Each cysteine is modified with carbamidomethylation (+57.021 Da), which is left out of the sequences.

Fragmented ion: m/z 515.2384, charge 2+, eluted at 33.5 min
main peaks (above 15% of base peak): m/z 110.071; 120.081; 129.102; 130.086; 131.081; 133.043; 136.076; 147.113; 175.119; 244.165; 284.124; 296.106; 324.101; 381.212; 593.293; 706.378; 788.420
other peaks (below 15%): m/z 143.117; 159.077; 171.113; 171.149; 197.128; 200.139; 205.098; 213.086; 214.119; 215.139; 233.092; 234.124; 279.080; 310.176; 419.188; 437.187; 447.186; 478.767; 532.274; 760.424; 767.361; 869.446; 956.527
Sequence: CYLPDAYK, near certain, 99%
Modified residues: only the fixed ones
Chemical formula: C47H68N10O14S
Precursor error: -1.4 ppm
Intensity explained: 61%
Cleavages seen: 6 of 7
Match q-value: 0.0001
Neutral mass: 1028.462 Da
Order taken from the database: P4-D5
What each peak is: 129.102 = y(1)-H2O, 130.086 = y(1)-NH3, 133.043 = a(1), 136.076 = imm Y, 147.113 = y(1), 213.086 = PD internal, 284.124 = PDA internal, 296.106 = a(2), 310.176 = y(2), 324.101 = b(2), 381.212 = y(3), 437.187 = b(3), 447.186 = PDAY internal, 593.293 = y(5), 706.378 = y(6), 869.446 = y(7)

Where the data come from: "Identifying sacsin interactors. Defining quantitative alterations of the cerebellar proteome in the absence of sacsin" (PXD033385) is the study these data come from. The study's record names Homo sapiens and Mus musculus. Sample details: strain: C57BL/6; material: cerebellum; genotype: wild type; extract: whole tissue lysate (8 M urea); method: Orbitrap Exploris 480. Digestion of the proteins employed trypsin. MS2 fragmentation method: HCD.